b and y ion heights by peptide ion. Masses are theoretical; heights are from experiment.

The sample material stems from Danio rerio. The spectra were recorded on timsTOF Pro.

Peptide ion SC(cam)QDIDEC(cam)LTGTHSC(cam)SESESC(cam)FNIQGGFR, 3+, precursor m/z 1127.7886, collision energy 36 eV
677.373;1.00 [y6] 701.314;0.98 [y12(2+)] 1098.909;0.74 [b19(2+)] 491.155;0.50 [b4] 848.309;0.46 [b7]
604.240;0.43 [b5] 1130.971;0.30 [y20(2+)]

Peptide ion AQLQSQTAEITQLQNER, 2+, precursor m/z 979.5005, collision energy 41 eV
528.278;1.00 [b5] 418.204;0.96 [y3] 546.263;0.96 [y4] 313.187;0.88 [b3] 659.347;0.72 [y5]
1001.537;0.57 [y8] 656.336;0.47 [b6] 888.453;0.46 [y7] 957.464;0.31 [b9] 1130.580;0.31 [y9]
757.384;0.29 [b7] 787.406;0.28 [y6] 828.421;0.21 [b8] 1070.548;0.16 [b10] 441.246;0.15 [b4]
1302.665;0.15 [y11]

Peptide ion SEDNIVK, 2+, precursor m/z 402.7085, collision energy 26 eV
588.335;1.00 [y5] 359.265;0.76 [y3] 473.308;0.57 [y4] 446.152;0.55 [b4] 332.109;0.53 [b3]
246.181;0.46 [y2] 717.378;0.43 [y6] 559.236;0.31 [b5]

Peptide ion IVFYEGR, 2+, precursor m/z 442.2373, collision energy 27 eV
671.315;1.00 [y5] 524.246;0.56 [y4] 770.383;0.23 [y6] 361.183;0.17 [y3] 232.140;0.10 [y2]
652.334;0.09 [b5] 360.228;0.03 [b3] 523.292;0.03 [b4] 213.160;0.02 [b2]

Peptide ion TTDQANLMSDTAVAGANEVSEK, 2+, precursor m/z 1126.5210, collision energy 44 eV
744.352;1.00 [b7] 591.298;0.89 [y5] 962.425;0.84 [b9] 904.437;0.83 [y9] 446.188;0.80 [b4]
705.341;0.75 [y6] 1175.590;0.75 [y12] 363.187;0.72 [y3] 462.256;0.72 [y4] 631.268;0.70 [b6]
1077.452;0.67 [b10] 1249.536;0.52 [b12] 517.225;0.48 [b5] 1003.505;0.48 [y10] 833.400;0.36 [y8]
1508.690;0.36 [y15] 875.393;0.30 [b8] 1290.617;0.30 [y13] 776.378;0.19 [y7] 1074.543;0.17 [y11]
203.103;0.16 [b2] 1377.649;0.14 [y14]

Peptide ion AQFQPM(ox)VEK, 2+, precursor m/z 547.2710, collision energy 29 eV
619.312;1.00 [y5] 347.171;0.32 [b3] 894.439;0.23 [y7] 475.230;0.17 [b4] 375.224;0.16 [y3]
276.155;0.15 [y2] 200.103;0.14 [b2] 719.318;0.12 [b6] 747.371;0.12 [y6] 522.259;0.09 [y4]
818.387;0.03 [b7]

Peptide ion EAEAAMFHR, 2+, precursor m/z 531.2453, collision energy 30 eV
661.324;1.00 [y5] 590.287;0.76 [y4] 459.246;0.74 [y3] 861.404;0.46 [y7] 330.130;0.22 [b3]
201.087;0.22 [b2] 312.178;0.19 [y2] 887.372;0.16 [b8] 732.361;0.11 [y6] 472.204;0.11 [b5]
932.441;0.10 [y8] 401.167;0.09 [b4] 750.313;0.05 [b7]

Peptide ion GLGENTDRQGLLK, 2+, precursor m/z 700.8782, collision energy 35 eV
260.197;1.00 [y2] 1028.476;0.69 [b10] 843.396;0.59 [b8] 558.361;0.55 [y5] 687.294;0.51 [b7]
357.177;0.49 [b4] 1230.644;0.42 [y11] 1141.560;0.40 [b11] 471.220;0.38 [b5] 714.462;0.35 [y6]
930.537;0.34 [y8] 1044.580;0.32 [y9] 430.302;0.31 [y4] 228.134;0.26 [b3] 971.454;0.20 [b9]
373.281;0.19 [y3] 572.267;0.09 [b6] 829.489;0.09 [y7] 1254.644;0.09 [b12]

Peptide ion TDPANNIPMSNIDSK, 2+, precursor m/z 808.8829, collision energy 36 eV
613.258;1.00 [b6] 1232.594;0.81 [y11] 891.424;0.63 [y8] 726.342;0.58 [b7] 314.135;0.49 [b3]
349.172;0.49 [y3] 576.299;0.49 [y5] 1004.508;0.44 [y9] 499.215;0.41 [b5] 663.331;0.30 [y6]
794.371;0.29 [y7] 1400.684;0.29 [y13] 462.256;0.28 [y4] 385.172;0.25 [b4] 1118.551;0.15 [y10]
823.394;0.11 [b8]

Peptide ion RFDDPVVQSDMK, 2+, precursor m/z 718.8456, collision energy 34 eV
534.231;1.00 [b4] 480.212;0.23 [y4] 631.283;0.22 [b5] 730.352;0.21 [b6] 608.271;0.20 [y5]
707.339;0.17 [y6] 1159.538;0.16 [b10] 419.204;0.13 [b3] 903.460;0.12 [y8] 829.420;0.11 [b7]
957.479;0.11 [b8] 1018.487;0.10 [y9] 278.153;0.06 [y2] 393.180;0.04 [y3] 1290.578;0.03 [b11]